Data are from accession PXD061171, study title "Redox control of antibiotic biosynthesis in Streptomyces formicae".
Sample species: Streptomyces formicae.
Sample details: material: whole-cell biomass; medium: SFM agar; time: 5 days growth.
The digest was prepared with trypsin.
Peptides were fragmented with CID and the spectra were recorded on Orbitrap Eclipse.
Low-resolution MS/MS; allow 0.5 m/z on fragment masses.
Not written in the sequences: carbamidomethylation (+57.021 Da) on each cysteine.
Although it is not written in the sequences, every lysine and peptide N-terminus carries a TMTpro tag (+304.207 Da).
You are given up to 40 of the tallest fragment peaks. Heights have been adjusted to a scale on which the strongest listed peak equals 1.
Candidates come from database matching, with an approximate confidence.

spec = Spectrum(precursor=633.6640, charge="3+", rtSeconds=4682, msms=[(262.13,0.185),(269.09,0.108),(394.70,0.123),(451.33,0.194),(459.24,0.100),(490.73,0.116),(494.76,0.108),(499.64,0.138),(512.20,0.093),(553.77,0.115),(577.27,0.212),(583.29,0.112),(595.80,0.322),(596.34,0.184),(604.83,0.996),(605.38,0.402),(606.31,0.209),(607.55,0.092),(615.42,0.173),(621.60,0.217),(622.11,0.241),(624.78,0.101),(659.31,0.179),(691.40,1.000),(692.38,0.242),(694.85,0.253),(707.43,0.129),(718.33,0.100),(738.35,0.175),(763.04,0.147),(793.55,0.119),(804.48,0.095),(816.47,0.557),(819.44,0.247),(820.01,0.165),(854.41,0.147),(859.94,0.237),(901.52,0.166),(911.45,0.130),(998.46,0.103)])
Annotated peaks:
262.13 y2
606.31 y5
707.43 y6
854.41 y7
911.45 y8
998.46 y9
499.64 y9^2
604.83 y11^2
691.40 b3
901.52 b5
763.04 b11^2
819.44 b12^2
490.73 y9-H2O^2
595.80 y11-H2O^2
718.33 b10-H2O^2
692.38 b3 iso1
Sequences that fit:
- WSIPLSGM[+15.9949]TCAISR (99%)
Modifications: oxidation on M8 | Calculated mass: 1897.9715 Da | Intensity explained: 50% | Cleavages seen: 8 of 13 | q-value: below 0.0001 | Order not shown by the fragments: W1-I3, P4-L5, C10-A11, S13-R14